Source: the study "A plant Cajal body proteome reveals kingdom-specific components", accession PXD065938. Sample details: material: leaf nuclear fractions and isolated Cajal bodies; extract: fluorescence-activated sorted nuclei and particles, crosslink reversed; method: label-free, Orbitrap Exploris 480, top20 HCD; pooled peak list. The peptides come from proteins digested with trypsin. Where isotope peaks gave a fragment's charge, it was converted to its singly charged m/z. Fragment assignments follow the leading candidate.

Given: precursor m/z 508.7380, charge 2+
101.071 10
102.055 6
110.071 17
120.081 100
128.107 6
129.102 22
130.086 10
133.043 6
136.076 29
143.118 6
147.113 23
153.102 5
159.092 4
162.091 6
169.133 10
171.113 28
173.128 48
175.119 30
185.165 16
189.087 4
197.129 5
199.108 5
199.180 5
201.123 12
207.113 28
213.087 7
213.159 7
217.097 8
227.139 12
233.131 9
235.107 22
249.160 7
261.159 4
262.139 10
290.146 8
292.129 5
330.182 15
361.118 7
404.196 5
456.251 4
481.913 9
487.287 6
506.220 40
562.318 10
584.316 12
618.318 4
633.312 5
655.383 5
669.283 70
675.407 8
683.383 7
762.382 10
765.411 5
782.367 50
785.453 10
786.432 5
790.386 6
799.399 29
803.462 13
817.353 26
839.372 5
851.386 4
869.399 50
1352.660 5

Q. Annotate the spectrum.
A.
* 102.055 = immonium E
* 120.081 = immonium F
* 136.076 = immonium Y
* 173.128 = int. SL-CO
* 175.119 = y1
* 201.123 = int. SL
* 207.113 = a2
* 217.097 = b2-H2O
* 235.107 = b2
* 290.146 = y2
* 330.182 = b3-H2O
* 506.220 = y4
* 669.283 = y5
* 782.367 = y6
* 851.386 = y7-H2O
* 869.399 = y7

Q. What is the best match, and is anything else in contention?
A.
  FSLYSEDR, 0.99

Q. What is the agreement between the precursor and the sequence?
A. The deviation from the calculated m/z of 508.7378 is +0.4 ppm.